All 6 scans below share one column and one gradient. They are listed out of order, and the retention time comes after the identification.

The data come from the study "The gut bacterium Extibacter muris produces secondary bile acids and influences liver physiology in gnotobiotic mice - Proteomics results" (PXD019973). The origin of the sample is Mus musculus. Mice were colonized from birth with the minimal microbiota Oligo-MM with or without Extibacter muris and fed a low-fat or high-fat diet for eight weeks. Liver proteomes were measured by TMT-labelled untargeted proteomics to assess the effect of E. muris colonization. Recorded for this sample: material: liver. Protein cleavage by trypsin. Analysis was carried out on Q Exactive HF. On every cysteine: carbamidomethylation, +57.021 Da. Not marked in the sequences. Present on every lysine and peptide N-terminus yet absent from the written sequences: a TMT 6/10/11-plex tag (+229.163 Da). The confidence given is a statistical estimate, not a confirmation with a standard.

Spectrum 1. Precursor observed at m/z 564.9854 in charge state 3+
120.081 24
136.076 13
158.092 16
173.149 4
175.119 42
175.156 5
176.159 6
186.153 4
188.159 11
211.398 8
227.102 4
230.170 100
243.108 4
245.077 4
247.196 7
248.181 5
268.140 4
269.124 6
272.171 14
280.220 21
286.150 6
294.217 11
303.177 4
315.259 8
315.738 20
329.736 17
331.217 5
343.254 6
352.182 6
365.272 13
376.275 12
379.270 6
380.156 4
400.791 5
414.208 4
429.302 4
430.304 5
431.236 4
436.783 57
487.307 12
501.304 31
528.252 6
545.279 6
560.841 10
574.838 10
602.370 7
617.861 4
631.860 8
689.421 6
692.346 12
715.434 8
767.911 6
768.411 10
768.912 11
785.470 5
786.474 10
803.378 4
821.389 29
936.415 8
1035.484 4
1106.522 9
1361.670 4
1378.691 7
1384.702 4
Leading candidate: KAVDEFNQQR
Confidence in the match: near certain, 99%
Other possibilities: n/a
Matched peaks: 175.119: y1; 303.177: y2; 431.236: y3; 545.279: y4; 692.346: y5; 821.389: y6; 936.415: y7; 1035.484: y8; 1106.522: y9; 294.217: b1(2+); 329.736: b2(2+); 379.270: b3(2+); 436.783: b4(2+); 501.304: b5(2+); 574.838: b6(2+); 631.860: b7(2+); 158.092: y1-17; 286.150: y2-17; 414.208: y3-17; 528.252: y4-17; 803.378: y6-18; 243.108: int NQ; 245.077: int DE; 120.081: immonium F; 230.170: whole tag
Retention time: 42.6 min

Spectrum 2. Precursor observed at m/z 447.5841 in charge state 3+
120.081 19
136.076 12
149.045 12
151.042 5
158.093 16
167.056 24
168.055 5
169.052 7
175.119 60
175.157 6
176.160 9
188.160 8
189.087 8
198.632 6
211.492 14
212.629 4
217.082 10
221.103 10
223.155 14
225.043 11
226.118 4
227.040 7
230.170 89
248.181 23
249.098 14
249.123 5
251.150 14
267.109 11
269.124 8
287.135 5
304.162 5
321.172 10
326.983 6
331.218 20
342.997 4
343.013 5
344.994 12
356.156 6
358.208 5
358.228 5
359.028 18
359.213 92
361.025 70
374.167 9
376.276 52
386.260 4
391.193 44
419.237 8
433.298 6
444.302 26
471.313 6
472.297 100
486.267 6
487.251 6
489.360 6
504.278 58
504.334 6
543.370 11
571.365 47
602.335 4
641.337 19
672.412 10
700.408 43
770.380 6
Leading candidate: EIVEHLSER
Confidence in the match: near certain, 99%
Other possibilities: n/a
Matched peaks: 175.119: y1; 304.162: y2; 391.193: y3; 504.278: y4; 641.337: y5; 321.172: y5(2+); 770.380: y6; 359.213: b1; 472.297: b2; 571.365: b3; 700.408: b4; 419.237: b5(2+); 158.093: y1-17; 287.135: y2-17; 374.167: y3-17; 486.267: y4-18; 487.251: y4-17; 331.218: a1; 444.302: a2; 543.370: a3; 672.412: a4; 189.087: int SE-28; 217.082: int SE; 223.155: int HL-28; 249.098: int EH-18; 251.150: int HL; 267.109: int EH; 230.170: whole tag
Retention time: 46.0 min

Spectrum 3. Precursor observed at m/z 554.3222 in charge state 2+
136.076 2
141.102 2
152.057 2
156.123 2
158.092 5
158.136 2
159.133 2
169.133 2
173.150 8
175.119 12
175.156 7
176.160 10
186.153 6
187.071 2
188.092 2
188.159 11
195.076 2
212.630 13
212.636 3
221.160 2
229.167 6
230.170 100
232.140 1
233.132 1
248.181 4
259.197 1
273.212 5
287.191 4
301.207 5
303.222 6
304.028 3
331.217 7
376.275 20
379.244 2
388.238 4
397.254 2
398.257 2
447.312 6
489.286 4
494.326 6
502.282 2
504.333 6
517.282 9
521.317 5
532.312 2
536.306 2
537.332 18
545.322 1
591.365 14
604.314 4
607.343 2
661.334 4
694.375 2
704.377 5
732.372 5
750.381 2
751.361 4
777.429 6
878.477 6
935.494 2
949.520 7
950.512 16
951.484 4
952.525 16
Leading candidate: TGESGAK
Confidence in the match: near certain, 99%
Other possibilities: n/a
Matched peaks: 376.275: y1; 447.312: y2; 504.333: y3; 591.365: y4; 777.429: y6; 331.217: b1; 388.238: b2; 517.282: b3; 604.314: b4; 661.334: b5; 732.372: b6; 303.222: a1; 489.286: a3; 704.377: a6; 545.322: precursor-18(2+); 230.170: whole tag
Retention time: 23.9 min

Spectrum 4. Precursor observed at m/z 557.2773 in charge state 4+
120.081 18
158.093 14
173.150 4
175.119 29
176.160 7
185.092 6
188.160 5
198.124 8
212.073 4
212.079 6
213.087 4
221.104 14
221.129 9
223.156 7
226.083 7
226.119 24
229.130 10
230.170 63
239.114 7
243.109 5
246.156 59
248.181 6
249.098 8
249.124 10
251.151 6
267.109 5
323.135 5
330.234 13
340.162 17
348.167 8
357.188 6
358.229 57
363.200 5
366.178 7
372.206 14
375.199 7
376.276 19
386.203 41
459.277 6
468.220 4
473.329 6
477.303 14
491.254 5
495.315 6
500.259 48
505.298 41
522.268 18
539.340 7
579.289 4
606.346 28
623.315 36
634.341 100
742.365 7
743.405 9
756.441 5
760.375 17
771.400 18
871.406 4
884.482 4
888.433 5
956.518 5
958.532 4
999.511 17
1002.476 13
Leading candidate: QFEHLDPQNQHTFEAR
Confidence in the match: near certain, 99%
Other possibilities: n/a
Matched peaks: 175.119: y1; 246.156: y2; 375.199: y3; 522.268: y4; 623.315: y5; 760.375: y6; 888.433: y7; 1002.476: y8; 358.229: b1; 505.298: b2; 634.341: b3; 771.400: b4; 386.203: b4(2+); 884.482: b5; 999.511: b6; 500.259: b6(2+); 158.093: y1-17; 229.130: y2-17; 357.188: y3-18; 742.365: y6-18; 871.406: y7-17; 491.254: b6-18(2+); 330.234: a1; 477.303: a2; 606.346: a3; 743.405: a4; 185.092: int DP-28; 198.124: int PQ-28; 213.087: int DP; 221.104: int HT-18; 221.129: int TF-28; 223.156: int HL-28; 226.119: int PQ; 239.114: int HT; 243.109: int QN; 249.098: int EH-18; 249.124: int TF; 251.151: int HL; 267.109: int EH; 340.162: int PQN; 366.178: int HLD; 468.220: int PQNQ; 120.081: immonium F; 230.170: whole tag
Retention time: 49.9 min

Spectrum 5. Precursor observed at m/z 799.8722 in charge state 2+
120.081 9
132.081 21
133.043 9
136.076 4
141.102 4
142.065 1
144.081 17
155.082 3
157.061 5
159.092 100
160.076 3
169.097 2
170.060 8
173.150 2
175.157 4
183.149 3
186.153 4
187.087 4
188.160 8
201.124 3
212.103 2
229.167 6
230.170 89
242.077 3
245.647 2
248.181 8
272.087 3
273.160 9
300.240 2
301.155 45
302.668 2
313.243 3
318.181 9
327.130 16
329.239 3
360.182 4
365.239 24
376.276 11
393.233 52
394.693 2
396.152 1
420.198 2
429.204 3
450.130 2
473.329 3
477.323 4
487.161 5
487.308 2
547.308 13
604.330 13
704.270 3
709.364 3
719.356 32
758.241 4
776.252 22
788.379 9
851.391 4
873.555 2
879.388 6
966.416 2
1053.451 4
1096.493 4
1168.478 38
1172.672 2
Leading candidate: YPGGDCSSDIWI
Confidence in the match: near certain, 99%
Other possibilities: n/a
Matched peaks: 318.181: y2; 393.233: b1; 547.308: b3; 604.330: b4; 719.356: b5; 879.388: b6; 966.416: b7; 1053.451: b8; 1168.478: b9; 365.239: a1; 851.391: a6; 155.082: int PG; 212.103: int PGG; 327.130: int PGGD; 450.130: int DCSS; 487.161: int PGGDC; 133.043: immonium C(cam); 136.076: immonium Y; 159.092: immonium W; 230.170: whole tag
Retention time: 98.1 min

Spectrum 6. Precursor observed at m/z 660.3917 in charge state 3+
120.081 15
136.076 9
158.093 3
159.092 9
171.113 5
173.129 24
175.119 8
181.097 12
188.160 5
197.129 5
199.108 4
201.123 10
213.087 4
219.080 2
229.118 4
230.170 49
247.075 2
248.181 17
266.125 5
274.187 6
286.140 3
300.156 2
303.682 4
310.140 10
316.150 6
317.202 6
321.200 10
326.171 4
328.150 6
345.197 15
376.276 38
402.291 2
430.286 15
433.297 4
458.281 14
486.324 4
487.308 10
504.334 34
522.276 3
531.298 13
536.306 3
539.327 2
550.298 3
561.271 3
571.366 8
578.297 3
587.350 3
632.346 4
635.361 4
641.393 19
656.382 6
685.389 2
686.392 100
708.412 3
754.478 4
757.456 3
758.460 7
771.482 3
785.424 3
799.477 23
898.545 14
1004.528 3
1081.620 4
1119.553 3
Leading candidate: DILDIVPTEIHQK
Confidence in the match: near certain, 99%
Other possibilities: n/a
Matched peaks: 376.276: y1; 504.334: y2; 641.393: y3; 321.200: y3(2+); 754.478: y4; 1081.620: y7; 345.197: b1; 458.281: b2; 571.366: b3; 686.392: b4; 799.477: b5; 898.545: b6; 486.324: y2-18; 487.308: y2-17; 317.202: a1; 430.286: a2; 771.482: a5; 171.113: int PT-28; 181.097: int PT-18; 197.129: int VP; 199.108: int PT; 201.123: int LD-28; 229.118: int LD; 266.125: int HQ; 310.140: int PTE-18; 328.150: int PTE; 578.297: int PTEIH; 230.170: whole tag
Retention time: 84.4 min